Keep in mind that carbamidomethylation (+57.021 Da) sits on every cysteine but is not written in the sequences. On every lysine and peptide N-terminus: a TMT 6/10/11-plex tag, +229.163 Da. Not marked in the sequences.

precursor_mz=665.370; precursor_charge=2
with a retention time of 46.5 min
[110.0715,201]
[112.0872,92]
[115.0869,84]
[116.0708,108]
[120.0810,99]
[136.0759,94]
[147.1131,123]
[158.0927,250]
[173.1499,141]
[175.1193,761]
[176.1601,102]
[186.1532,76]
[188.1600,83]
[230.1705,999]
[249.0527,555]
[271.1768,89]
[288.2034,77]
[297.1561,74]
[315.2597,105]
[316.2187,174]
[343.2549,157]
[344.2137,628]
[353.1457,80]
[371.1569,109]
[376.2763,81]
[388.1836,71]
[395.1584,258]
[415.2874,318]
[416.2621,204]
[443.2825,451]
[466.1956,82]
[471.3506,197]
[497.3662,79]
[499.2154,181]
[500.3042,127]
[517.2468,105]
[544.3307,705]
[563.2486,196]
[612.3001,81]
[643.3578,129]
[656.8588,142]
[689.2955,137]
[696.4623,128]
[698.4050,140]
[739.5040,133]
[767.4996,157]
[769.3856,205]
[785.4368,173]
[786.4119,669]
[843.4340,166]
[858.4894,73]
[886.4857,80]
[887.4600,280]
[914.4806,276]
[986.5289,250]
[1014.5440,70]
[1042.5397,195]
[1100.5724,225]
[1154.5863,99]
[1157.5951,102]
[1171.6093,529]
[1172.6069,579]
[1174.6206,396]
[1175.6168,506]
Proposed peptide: NVTPGSEQIR
Est. probability: 99%
Modified residues: only the fixed ones
Molecular formula: C53[13C]4H97N16[15N]O19
Monoisotopic mass: 1328.7251 Da
Cleavages seen: 8 of 9
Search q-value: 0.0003
From protein: Aconitate hydratase, mitochondrial (mAcon1, Q9VIE8)
Protein positions: 423-432
Organism: Drosophila melanogaster
Observed mass: 1328.725 Da
Termini: one end was not made by the enzyme
Stretches of unproven order: P4-G5
Annotation: {"112.0872": "imm(R-17)", "158.0927": "y1-17", "175.1193": "y1", "230.1705": "cleaved tag", "271.1768": "y2-17", "288.2034": "y2", "316.2187": "a1", "344.2137": "b1", "371.1569": "internal PGSE", "415.2874": "a2", "416.2621": "y3", "443.2825": "b2", "499.2154": "internal PGSEQ", "544.3307": "b3", "612.3001": "internal PGSEQI", "656.8588": "p-17^2+", "698.4050": "b5", "769.3856": "y7-17", "785.4368": "b6", "786.4119": "y7", "886.4857": "a7", "887.4600": "y8", "914.4806": "b7", "986.5289": "y9", "1014.5440": "a8", "1042.5397": "b8"}

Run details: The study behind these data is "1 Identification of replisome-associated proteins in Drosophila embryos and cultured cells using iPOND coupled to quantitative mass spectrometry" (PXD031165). Source species: Drosophila melanogaster. Experimental condition: extract: iPOND streptavidin pull-down of EdU-labelled nascent chromatin; multiplexed conditions: EdU pulse and thymidine chase replicates. The protease here was trypsin. Fragmented using HCD.